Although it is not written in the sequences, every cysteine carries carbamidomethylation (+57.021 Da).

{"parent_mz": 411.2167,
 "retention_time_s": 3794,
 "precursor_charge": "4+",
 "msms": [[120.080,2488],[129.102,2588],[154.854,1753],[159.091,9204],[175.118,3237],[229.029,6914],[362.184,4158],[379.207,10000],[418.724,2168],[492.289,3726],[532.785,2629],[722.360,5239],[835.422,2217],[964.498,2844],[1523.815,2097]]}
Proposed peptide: KGHQAAEIEWLGFR
Chance of being right: 90%
Modifications: none | Elemental formula: C75H112N22O20 | Precursor error: -2.8 ppm | Backbone bonds with an ion: 4 of 13 | Protein: Ermin (ERMN, Q8TAM6) | Position in protein: 150-163 | Species: Homo sapiens
Annotation: {"y1 +R": 175.118, "y3 +GF": 379.207, "y4 +L": 492.289, "b7": 722.360, "y3-NH3": 362.184, "Imm-F": 120.080, "Imm-W": 159.091}

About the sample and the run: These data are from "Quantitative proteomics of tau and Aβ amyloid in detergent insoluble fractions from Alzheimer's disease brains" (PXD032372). This sample is of Homo sapiens origin. Recorded for this sample: material: frontal cortex; clinical group: Alzheimer's disease. Protein digestion was performed with Lys-N. The spectra come from Orbitrap Eclipse, and fragmentation was by HCD.